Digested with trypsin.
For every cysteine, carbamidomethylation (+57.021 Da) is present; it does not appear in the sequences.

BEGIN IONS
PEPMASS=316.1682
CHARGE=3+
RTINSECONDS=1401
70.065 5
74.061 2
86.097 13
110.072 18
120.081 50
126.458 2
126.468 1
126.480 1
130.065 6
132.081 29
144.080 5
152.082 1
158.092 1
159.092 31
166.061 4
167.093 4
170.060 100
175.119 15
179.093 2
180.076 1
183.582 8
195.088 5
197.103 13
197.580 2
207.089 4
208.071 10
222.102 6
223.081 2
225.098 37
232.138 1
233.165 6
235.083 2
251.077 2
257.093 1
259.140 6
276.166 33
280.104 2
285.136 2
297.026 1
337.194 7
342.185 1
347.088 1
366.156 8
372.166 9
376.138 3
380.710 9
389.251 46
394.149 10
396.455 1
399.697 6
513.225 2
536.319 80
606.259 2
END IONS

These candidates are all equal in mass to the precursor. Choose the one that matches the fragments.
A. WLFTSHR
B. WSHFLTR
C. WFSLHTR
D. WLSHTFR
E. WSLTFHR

It is B, WSHFLTR.

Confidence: 0.99
Assignments: 175.119 y(1) +R; 276.166 y(2) +T; 389.251 y(3) +L; 536.319 y(4) +F; 337.194 y(5)(2+) +H; 380.710 y(6)(2+) +S; 158.092 y(1)-NH3; 259.140 y(2)-NH3; 197.103 internal-SH-CO; 207.089 internal-SH-H2O; 225.098 internal-SH; 285.136 internal-HF; 372.166 internal-SHF; 74.061 Imm-T; 86.097 Imm-L/I; 110.072 Imm-H; 120.081 Imm-F; 159.092 Imm-W